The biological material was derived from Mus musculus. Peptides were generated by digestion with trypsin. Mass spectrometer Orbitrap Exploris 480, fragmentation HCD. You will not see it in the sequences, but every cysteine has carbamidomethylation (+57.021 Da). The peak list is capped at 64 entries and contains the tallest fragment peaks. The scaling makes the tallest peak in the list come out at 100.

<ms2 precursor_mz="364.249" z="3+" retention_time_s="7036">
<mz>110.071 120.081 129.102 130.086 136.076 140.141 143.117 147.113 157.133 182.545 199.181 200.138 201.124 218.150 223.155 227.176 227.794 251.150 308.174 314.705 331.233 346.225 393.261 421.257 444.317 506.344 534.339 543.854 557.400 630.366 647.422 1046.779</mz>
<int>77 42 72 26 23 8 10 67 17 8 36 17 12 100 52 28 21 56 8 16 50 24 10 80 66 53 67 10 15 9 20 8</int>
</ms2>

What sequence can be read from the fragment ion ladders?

The 3+ precursor ion, m/z 364.249, has neutral mass 1089.725 Da.

y series | from C-terminus | start H2O + H+ (19.018):
y1 147.113: +128.095 = K
y2 218.150: +71.037 = A
y3 331.233: +113.083 = L/I
y4 444.317: +113.084 = L/I
y5 557.400: +113.083 = L/I
Delta mass, final y ion to intact peptide (MH+): 533.33 = an unresolved gap

b ladder (N-terminus first), start = proton (1.007):
b2 251.150: +250.143 = maybe H + L/I; order not shown
b4 421.257: +170.107 = maybe A + V, or G + L/I; order not shown
b5 534.339: +113.082 = L/I
b6 647.422: +113.083 = L/I

The steps fix [gap 250.143][gap 170.107]LLLLAK, where a mass stands for residues that they leave open. Mass does not tell L from I, so L stands for either.

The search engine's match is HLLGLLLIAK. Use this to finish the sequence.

250.143: HL, 250.143 by calculation
170.107: LG, 170.106 by calculation
Calculated mass 1089.727 Da; observed 1089.725 Da.

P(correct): 0.99
Peaks accounted for:
mz,ion
218.150,y2
421.257,b4
110.071,imm. H
129.102,y1-H2O
147.113,y1
534.339,b5
444.317,y4
251.150,b2
506.344,a5
223.155,a2
331.233,y3
199.181,internal-LL-CO
227.176,internal-LL
130.086,y1-NH3
346.225,b3-H2O
647.422,b6
200.138,y2-H2O
557.400,y5
201.124,y2-NH3
393.261,a4